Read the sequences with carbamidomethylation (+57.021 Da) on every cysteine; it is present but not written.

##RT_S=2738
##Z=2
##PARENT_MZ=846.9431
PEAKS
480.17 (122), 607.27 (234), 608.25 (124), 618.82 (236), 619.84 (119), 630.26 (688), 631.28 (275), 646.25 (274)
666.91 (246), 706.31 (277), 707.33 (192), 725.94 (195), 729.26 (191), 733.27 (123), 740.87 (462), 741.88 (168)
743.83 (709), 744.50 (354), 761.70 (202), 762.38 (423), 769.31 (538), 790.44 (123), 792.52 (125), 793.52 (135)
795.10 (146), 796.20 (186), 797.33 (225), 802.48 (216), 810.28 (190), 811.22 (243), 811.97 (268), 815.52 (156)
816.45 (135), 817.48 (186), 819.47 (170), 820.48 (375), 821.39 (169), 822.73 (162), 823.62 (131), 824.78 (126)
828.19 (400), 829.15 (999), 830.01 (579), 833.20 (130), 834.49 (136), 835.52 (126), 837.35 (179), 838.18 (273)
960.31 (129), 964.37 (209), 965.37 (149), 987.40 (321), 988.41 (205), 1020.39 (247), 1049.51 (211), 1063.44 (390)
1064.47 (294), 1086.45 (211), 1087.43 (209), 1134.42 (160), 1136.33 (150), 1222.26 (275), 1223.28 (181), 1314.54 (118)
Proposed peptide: LGHADLVEEVPLGESK, probability 0.99
Calculated monoisotopic mass: 1691.8730 Da | Explained intensity: 27% | Bonds covered: 7 of 15 | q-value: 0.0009 | Order not shown by the fragments: H3-A4, D5-L6, P11-K16
Marked peaks: y6 = 630.26, y14(2+) = 762.38, b10 = 1063.44, y9 = 987.40, b10 13C = 1064.47, b7 = 706.31, y6 13C = 631.28, b6 = 607.27, y10 = 1086.45, b9 = 964.37, y9 13C = 988.41, y7 = 729.26, b9 13C = 965.37, b6 13C = 608.25, y15(2+) = 790.44, y12 = 1314.54

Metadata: The protease used was trypsin. Ions fragmented via CID. Fragment tolerance: 0.5 m/z.